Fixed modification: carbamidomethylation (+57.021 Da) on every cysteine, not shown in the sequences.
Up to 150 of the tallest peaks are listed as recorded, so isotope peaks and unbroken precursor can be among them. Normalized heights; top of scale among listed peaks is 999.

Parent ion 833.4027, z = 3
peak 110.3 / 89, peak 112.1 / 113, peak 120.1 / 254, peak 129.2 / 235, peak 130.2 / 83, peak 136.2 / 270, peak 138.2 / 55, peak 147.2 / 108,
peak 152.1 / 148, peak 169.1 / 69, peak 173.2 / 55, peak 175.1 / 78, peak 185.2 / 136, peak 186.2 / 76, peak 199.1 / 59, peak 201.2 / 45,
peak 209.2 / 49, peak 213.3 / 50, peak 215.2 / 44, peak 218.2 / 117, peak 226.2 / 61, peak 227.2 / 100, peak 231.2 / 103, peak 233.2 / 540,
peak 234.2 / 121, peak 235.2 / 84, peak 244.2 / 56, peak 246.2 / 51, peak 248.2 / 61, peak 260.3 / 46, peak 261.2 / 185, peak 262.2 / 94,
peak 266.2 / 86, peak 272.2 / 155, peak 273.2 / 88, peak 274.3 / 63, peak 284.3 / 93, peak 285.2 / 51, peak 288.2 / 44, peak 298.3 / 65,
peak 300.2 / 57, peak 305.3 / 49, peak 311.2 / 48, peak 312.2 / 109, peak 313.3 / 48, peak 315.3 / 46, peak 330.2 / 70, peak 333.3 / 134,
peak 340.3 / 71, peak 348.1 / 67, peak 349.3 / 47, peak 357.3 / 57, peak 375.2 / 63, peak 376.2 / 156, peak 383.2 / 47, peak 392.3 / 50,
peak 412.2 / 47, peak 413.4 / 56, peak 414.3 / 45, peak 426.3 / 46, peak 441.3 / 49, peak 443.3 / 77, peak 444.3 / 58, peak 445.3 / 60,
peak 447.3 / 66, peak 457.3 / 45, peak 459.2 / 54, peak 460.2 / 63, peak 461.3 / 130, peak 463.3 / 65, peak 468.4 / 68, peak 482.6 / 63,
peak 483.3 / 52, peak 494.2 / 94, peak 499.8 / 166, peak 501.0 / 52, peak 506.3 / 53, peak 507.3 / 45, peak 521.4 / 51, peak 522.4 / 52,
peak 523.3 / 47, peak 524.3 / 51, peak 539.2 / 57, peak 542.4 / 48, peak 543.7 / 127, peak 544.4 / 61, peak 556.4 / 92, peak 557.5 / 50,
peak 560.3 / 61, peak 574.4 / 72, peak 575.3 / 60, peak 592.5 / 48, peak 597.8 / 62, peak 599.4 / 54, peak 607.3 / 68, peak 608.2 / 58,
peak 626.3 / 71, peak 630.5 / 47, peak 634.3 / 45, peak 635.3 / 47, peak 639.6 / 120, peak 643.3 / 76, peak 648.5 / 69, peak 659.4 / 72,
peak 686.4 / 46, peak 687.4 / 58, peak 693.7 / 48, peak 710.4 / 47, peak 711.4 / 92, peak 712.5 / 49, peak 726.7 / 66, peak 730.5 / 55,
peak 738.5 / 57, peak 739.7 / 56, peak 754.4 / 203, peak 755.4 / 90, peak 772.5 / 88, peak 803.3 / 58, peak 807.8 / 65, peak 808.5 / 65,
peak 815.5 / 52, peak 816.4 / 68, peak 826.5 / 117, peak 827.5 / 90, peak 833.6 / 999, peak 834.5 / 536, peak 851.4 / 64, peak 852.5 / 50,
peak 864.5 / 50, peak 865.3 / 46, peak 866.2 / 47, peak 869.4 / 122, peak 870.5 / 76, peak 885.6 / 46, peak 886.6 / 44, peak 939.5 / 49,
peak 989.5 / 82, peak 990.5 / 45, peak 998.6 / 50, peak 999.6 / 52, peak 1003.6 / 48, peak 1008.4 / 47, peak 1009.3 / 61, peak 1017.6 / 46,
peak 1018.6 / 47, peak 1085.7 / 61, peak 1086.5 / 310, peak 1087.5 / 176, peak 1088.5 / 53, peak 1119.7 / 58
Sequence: FIMDKHPEITTVPYDSYQN(+0.98)AK [probable, 95%]
Calculated mass: 2497.1835 Da; Precursor error: +1.1 ppm; Share of listed intensity explained: 30%; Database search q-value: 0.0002; Taxon: Escherichia coli; Measured neutral mass: 2497.186 Da
Labelled peaks:
  147.2 y1
  218.2 y2
  333.3 y3
  461.3 y4
  711.4 y6
  826.5 y7
  989.5 y8
  1086.5 y9
  815.5 y14^2
  1119.7 y19^2
  261.2 b2
  392.3 b3
  772.5 b6
  869.4 b7
  998.6 b8
  499.8 b8^2
  129.2 y1-H2O
  201.2 y2-NH3
  315.3 y3-H2O
  443.3 y4-H2O
  754.4 b6-H2O
  233.2 a2
  120.1 Imm-F
  136.2 Imm-Y
  712.5 y6+i
  755.4 b6-H2O+i
  870.5 b7+i
  990.5 y8+i
  1087.5 y9+i

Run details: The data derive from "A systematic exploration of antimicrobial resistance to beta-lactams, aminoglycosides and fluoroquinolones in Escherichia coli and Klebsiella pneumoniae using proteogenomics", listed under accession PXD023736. The sample derives from Escherichia coli. Proteolytic enzyme: trypsin. How were the spectra acquired? On Orbitrap Fusion Lumos, using HCD. Fragment m/z values are accurate only to about 0.5.